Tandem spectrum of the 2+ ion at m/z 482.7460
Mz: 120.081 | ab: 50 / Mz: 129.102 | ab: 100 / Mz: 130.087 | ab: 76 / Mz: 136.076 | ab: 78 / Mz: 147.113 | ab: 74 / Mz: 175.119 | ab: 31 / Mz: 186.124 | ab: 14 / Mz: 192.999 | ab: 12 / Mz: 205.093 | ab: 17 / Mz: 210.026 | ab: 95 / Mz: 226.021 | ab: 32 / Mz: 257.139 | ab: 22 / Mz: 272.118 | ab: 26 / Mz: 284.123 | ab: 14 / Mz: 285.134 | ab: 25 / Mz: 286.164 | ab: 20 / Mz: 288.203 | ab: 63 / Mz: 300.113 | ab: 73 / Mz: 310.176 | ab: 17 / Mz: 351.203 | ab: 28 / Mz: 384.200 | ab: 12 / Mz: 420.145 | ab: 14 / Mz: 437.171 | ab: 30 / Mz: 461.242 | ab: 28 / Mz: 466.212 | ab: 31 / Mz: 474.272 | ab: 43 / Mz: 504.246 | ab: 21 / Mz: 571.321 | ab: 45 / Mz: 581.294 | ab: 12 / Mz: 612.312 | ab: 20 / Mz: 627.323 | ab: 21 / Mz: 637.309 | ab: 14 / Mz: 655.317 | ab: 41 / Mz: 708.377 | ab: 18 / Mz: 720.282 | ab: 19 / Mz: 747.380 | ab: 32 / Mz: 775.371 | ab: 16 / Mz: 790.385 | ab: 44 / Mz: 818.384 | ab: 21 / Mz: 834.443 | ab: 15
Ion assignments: [(147.11, "y1 +K"), (310.18, "y2 +Y"), (581.29, "y5 +PSS"), (834.44, "y7 +PR"), (384.20, "b3 +(+43.01)-SPR"), (655.32, "b6 +PSS"), (818.38, "b7 +Y"), (129.10, "y1-H2O"), (130.09, "y1-NH3"), (637.31, "b6-H2O"), (627.32, "a6"), (790.39, "a7"), (136.08, "Imm-Y")]
ID: (+43.01)-SPRPSSYK
Match confidence: 0.85
Close rivals: none in contention
Formula: C41H65N13O14
Monoisotopic mass: 963.4774 Da
Precursor mass error: +0.1 ppm
Matched intensity: 38%
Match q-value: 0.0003
From protein: Plasminogen (PLG, P00747)
Organism: Homo sapiens
Neutral mass: 963.477 Da

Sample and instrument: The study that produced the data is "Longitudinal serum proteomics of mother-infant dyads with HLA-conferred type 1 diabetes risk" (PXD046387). The sample is from Homo sapiens. Experimental condition: material: serum; clinical group: HLA-conferred type 1 diabetes risk. Digested with trypsin. Fragmentation by HCD; spectra measured on Q Exactive HF.